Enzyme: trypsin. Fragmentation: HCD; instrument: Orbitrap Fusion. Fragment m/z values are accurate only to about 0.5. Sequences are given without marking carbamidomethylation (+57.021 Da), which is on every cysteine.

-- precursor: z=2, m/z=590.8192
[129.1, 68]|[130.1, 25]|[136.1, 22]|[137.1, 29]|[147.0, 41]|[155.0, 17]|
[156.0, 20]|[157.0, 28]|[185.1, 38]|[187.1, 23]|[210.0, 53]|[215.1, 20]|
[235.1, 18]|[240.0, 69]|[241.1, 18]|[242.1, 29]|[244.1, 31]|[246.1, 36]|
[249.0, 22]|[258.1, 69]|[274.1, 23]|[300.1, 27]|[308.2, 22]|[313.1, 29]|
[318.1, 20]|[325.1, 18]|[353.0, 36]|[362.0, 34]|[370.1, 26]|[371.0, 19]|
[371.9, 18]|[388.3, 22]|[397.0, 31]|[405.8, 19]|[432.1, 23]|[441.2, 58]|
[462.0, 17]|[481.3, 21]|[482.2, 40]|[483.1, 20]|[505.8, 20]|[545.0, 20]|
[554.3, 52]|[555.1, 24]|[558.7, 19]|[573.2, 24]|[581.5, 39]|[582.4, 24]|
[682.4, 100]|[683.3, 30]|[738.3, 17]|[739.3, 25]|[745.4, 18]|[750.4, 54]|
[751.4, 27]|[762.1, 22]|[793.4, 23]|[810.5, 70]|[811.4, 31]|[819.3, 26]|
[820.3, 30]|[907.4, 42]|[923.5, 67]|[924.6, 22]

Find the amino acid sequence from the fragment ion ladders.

The precursor has m/z 590.8192 and charge 2+, which gives a neutral mass of 1179.624 Da.

Beginning at water plus a proton (19.018), read the y ions from the C-terminus:
y ion 185.1: +166.1 = a gap, left open
y ion 313.1: +128.0 = K/Q
y ion 441.2: +128.1 = K/Q
y ion 554.3: +113.1 = L/I
y ion 682.4: +128.1 = K/Q
y ion 810.5: +128.1 = K/Q
y ion 923.5: +113.0 = L/I
From the final y ion to the full peptide (MH+): 257.1 = a gap that could be A + W, or C(+57.02) + P, or E + K/Q, or R + T

So far the sequence reads <gap 257.1>L(K/Q)(K/Q)L(K/Q)(K/Q)<gap 166.1>, with masses in place of the unread parts. Mass does not tell L from I, so L stands for either.

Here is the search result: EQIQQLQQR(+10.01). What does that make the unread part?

257.1: EQ, 257.101 by calculation
166.1: R(+10.01), 166.109 by calculation
Its calculated mass is 1179.624 Da, and the precursor gives 1179.624.

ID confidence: 99%
Fragment annotation:
  682.4 y5
  810.5 y6
  258.1 b2
  240.0 b2-H2O
  923.5 y7
  441.2 y3
  554.3 y4
  581.5 prec-H2O^2+
  185.1 y1
  811.4 y6 iso1
  683.3 y5 iso1
  313.1 y2
  555.1 y4 iso1
  793.4 y6-NH3
  924.6 y7 iso1
  405.8 y6^2+